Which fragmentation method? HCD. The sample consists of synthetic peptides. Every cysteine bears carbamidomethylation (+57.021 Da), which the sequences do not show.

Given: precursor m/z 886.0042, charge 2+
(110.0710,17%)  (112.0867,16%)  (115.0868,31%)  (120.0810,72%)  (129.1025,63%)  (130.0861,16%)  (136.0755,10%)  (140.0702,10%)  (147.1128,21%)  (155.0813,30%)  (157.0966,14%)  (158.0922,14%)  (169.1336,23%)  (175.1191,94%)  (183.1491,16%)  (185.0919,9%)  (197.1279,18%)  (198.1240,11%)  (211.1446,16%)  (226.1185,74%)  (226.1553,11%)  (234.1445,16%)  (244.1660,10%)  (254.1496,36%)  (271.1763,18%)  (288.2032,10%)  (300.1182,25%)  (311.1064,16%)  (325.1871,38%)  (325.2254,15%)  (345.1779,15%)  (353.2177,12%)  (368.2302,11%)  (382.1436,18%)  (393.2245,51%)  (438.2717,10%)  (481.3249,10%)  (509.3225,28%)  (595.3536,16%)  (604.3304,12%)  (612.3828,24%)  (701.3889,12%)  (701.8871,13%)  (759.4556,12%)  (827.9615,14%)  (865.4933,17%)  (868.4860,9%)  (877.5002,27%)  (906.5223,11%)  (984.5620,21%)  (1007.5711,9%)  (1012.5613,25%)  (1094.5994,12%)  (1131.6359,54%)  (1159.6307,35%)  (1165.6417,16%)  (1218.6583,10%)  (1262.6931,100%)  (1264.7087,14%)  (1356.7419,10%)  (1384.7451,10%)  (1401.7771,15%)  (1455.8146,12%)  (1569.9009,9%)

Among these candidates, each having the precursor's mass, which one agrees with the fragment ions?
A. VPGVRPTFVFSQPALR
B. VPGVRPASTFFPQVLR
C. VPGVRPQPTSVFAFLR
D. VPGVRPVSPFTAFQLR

(B)

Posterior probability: 0.99
Identified fragments: imm R-NH3 112.0867, imm F 120.0810, int. GV-CO 129.1025, int. PG 155.0813, int. GV 157.0966, y1-NH3 158.0922, a2 169.1336, y1 175.1191, b2 197.1279, int. PQ-CO 198.1240, int. PQ 226.1185, a3 226.1553, b3 254.1496, y2-NH3 271.1763, y2 288.2032, int. PQV 325.1871, a4 325.2254, b4 353.2177, int. PQVL 438.2717, a5 481.3249, b5 509.3225, y5-NH3 595.3536, y5 612.3828, y12-NH3(2+) 701.3889, y12-NH3(2+)+i 701.8871, y6 759.4556, y15-NH3(2+) 827.9615, b9 865.4933, precursor-NH3(2+) 877.5002, y7 906.5223, a10 984.5620, y8 1007.5711, b10 1012.5613, y9 1094.5994, a11 1131.6359, b11 1159.6307, y10 1165.6417, y11 1262.6931, a13 1356.7419, b13 1384.7451, y12-NH3 1401.7771